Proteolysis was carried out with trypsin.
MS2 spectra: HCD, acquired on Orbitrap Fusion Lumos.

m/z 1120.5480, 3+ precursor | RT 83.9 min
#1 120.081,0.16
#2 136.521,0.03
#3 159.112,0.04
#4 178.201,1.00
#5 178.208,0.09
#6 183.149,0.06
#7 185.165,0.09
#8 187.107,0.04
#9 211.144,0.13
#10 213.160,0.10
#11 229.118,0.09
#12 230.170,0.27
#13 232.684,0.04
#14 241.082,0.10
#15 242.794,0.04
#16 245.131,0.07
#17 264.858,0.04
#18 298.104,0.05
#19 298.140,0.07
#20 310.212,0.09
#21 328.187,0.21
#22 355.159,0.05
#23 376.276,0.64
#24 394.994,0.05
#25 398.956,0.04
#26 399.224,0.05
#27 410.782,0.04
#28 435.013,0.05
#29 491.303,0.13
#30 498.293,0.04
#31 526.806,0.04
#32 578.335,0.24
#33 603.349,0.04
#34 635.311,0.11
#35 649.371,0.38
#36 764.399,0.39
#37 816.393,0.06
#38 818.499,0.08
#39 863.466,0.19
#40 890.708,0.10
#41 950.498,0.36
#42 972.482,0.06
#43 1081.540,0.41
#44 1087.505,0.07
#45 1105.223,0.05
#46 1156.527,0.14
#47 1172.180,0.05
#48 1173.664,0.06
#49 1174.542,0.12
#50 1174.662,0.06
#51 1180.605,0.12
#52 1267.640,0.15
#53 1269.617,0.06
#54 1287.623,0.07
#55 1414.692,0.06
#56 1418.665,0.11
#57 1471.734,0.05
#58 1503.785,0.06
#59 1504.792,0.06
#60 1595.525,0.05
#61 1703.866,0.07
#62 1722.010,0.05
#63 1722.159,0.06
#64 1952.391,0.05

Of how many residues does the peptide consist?
Length: 30 residues.

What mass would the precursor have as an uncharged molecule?
Result 3358.622 Da; calc: (m/z − 1.00728) × 3.

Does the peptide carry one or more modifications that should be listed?
Yes. Modification list: carbamidomethylation on C6 and a TMT 6/10/11-plex tag on K30.

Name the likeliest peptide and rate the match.
1) VLDVAC(cam)GTGVDSIMLVEEGFSVMSVDASDK(tmt) (prob. 0.99)

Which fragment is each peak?
imm. F = 120.081; internal-SV-28 = 159.112; a2 = 185.165; internal-SV = 187.107; b2 = 213.160; internal-LD = 229.118; tag ion = 230.170; internal-IM = 245.131; b3 = 328.187; y1 = 376.276; internal-LDVA = 399.224; y2 = 491.303; b5 = 498.293; y3 = 578.335; y4 = 649.371; y5 = 764.399; b8 = 816.393; y6 = 863.466; y7 = 950.498; b10 = 972.482; y8 = 1081.540; b11 = 1087.505; b12-18 = 1156.527; b12 = 1174.542; y9 = 1180.605; y10 = 1267.640; b13-18 = 1269.617; b13 = 1287.623; b14 = 1418.665; y12 = 1471.734

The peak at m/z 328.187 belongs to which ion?
m/z 328.187 corresponds to b3, i.e. the first 3 residues (VLD), charge 1+.

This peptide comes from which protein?
Glycine N-methyltransferase (Gnmt, Q9QXF8), residues 61 to 90.

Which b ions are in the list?
b2, b3, b5, b8, b10, b11, b12, b13 and b14.